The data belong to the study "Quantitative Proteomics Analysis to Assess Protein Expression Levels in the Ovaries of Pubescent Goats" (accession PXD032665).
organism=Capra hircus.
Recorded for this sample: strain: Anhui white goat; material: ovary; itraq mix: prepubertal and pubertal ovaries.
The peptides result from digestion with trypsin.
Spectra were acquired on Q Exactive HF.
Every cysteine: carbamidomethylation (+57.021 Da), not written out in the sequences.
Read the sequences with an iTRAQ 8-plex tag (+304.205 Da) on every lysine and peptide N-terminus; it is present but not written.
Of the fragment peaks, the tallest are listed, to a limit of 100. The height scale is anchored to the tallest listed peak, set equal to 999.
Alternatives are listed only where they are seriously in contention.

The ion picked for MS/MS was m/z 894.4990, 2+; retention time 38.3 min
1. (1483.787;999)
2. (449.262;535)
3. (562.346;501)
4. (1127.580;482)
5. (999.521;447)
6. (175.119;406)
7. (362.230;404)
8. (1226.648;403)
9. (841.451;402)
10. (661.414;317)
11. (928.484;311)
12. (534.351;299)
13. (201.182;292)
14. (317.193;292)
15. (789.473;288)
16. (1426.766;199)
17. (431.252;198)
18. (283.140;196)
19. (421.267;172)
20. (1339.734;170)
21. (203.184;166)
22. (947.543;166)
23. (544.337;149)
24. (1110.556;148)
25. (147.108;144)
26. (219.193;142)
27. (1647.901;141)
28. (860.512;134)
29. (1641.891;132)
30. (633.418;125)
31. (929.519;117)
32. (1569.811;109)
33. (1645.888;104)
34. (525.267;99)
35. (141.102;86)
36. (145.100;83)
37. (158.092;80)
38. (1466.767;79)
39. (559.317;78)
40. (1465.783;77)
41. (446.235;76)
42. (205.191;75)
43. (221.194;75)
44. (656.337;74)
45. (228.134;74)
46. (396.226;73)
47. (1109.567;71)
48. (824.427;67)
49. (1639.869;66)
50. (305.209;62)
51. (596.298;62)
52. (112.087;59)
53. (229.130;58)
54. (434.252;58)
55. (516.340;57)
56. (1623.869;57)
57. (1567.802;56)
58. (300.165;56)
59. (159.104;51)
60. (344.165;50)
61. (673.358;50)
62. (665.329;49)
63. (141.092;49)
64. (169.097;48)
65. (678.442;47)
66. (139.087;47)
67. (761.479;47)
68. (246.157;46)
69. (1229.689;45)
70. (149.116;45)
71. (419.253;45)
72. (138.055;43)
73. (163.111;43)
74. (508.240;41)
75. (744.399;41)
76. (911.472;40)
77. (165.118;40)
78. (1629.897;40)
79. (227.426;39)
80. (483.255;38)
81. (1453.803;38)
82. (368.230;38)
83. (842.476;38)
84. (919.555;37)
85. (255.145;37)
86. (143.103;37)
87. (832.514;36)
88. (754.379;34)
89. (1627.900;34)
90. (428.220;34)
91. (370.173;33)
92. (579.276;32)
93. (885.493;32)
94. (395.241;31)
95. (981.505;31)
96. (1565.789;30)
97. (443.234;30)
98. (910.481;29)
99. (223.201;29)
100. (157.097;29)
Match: GSLVQASPANLEAAR (confidence 99%)
Precursor error: -0.5 ppm; Explained intensity: 66%; Cleavages seen: 14 of 14; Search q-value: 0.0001; Precursor neutral mass: 1786.983 Da
Fragment matches:
b2: 449.262
b3: 562.346
y11: 1127.580
y10: 999.521
y1: 175.119
b1: 362.230
y12: 1226.648
y8: 841.451
b4: 661.414
y9: 928.484
a3: 534.351
y3: 317.193
b5: 789.473
y14: 1426.766
b2-H2O: 431.252
internal-PAN: 283.140
a2: 421.267
y13: 1339.734
b7: 947.543
b3-H2O: 544.337
y11-NH3: 1110.556
b6: 860.512
a4: 633.418
internal-PANLE: 525.267
internal-PA-CO: 141.102
y1-NH3: 158.092
y5: 559.317
y4: 446.235
y6-NH3: 656.337
internal-VQ: 228.134
internal-PANL: 396.226
y11-H2O: 1109.567
y8-NH3: 824.427
internal-PANLEA: 596.298
Imm-R-NH3: 112.087
y2-NH3: 229.130
y3-NH3: 300.165
y6: 673.358
internal-PA: 169.097
a5: 761.479
y2: 246.157
b10: 1229.689
y7: 744.399
b12-H2O: 1453.803
a7: 919.555
a6: 832.514
y4-H2O: 428.220
internal-SPAN: 370.173
parent-H2O++: 885.493
y10-H2O: 981.505
y9-H2O: 910.481